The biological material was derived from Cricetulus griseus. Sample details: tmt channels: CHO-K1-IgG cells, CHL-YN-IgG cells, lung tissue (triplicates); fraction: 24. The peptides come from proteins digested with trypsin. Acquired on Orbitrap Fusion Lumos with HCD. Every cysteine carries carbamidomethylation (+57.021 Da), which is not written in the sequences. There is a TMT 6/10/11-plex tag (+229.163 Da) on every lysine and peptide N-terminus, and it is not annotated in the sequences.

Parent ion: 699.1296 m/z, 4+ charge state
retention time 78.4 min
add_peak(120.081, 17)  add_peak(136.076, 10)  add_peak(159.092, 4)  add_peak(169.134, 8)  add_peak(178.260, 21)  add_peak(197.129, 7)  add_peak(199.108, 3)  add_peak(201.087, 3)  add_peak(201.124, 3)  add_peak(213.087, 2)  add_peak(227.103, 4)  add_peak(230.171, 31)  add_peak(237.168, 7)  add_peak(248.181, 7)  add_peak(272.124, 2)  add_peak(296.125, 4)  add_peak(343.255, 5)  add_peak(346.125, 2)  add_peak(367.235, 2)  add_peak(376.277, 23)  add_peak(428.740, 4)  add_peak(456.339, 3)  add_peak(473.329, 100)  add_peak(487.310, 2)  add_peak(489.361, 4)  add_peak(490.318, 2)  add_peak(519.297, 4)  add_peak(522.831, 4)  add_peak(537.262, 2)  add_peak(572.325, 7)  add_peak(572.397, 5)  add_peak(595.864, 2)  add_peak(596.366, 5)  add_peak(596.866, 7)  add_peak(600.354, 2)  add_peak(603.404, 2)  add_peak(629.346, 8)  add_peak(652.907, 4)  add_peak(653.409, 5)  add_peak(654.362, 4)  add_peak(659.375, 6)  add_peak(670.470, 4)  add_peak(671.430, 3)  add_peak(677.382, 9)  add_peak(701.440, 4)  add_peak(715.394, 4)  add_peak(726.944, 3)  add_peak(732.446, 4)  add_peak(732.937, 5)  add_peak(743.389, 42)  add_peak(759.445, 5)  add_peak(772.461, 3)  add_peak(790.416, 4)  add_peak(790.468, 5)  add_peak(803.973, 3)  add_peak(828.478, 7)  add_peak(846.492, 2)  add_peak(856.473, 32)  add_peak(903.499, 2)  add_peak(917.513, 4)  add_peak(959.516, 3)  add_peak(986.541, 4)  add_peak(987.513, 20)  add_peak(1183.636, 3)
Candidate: LNDGNLMPVLGFGTFASEEVPK
Match probability: 99%
Molecular formula: C121[13C]8H203N27[15N]2O37S
Error: +2.4 ppm
Matched intensity: 65%
Stretches of unproven order: N2-D3, P8-V9, L10-A16, S17-E18
Assigned peaks: immonium F (120.081); int(PV-CO) (169.134); int(PV) (197.129); intact tag (230.171); y2++ (237.168); b1 (343.255); int(SEE) (346.125); int(PVLG) (367.235); y1 (376.277); y2 (473.329); b3 (572.325); y3 (572.397); b4 (629.346); y4 (701.440); a5 (715.394); b5 (743.389); a6 (828.478); b6 (856.473); y6 (917.513); a7 (959.516); b7 (987.513); b9 (1183.636)